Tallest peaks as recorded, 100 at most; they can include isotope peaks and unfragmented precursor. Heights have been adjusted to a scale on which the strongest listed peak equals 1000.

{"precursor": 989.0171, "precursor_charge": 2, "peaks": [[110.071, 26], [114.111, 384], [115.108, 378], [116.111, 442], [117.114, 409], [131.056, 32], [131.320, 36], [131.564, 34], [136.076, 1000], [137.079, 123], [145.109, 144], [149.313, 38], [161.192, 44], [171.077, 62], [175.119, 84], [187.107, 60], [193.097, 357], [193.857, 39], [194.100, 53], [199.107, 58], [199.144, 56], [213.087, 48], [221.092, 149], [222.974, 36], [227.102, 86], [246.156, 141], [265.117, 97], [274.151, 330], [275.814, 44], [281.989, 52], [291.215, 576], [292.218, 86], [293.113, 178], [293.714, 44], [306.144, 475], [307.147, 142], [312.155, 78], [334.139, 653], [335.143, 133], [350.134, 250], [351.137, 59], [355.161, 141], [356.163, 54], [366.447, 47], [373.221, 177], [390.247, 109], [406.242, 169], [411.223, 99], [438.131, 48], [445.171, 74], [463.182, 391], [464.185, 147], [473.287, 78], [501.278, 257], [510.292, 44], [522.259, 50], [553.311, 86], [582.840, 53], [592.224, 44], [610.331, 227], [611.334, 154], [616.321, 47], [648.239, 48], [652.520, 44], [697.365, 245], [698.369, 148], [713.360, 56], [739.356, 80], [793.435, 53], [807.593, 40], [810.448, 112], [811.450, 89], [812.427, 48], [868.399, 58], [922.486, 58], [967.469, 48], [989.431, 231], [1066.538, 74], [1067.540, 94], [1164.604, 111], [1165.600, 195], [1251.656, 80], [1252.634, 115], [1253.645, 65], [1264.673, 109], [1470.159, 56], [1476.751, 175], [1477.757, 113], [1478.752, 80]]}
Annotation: [(175.119, "y_1"), (739.356, "y_5"), (868.399, "y_6"), (967.469, "y_7"), (1066.538, "y_8"), (1165.600, "y_9"), (1264.673, "y_10"), (1476.751, "y_12"), (274.151, "b_1"), (373.221, "b_2"), (501.278, "b_3"), (713.360, "b_5"), (812.427, "b_6"), (246.156, "a_1"), (473.287, "a_3"), (312.155, "int(PDV)"), (411.223, "int(PDVV)"), (510.292, "int(PDVVV)"), (136.076, "imm Y"), (145.109, "cleaved tag"), (114.111, "reporter ion"), (115.108, "reporter ion"), (116.111, "reporter ion"), (117.114, "reporter ion"), (137.079, "imm Y M+1"), (1067.540, "y_8 M+1"), (1477.757, "y_12 M+1"), (1478.752, "y_12 M+2")]
Call: [iTRAQ4plex]-EVQPDVVVVELC[Carbamidomethyl]QYR (99%)
PTMs: an iTRAQ 4-plex tag on the N-terminus and carbamidomethylation on C12; Theoretical neutral mass: 1976.0159 Da; Share of listed intensity explained: 42%; Cleavages seen: 10 of 14; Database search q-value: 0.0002; Measured neutral mass: 1976.020 Da

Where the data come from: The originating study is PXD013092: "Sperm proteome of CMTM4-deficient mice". Biological source: Mus musculus. Conditions of this sample: material: sperm; itraq mix: Cmtm4 knockout and wild type. Peptides were produced with trypsin as the protease. Spectra from Q Exactive.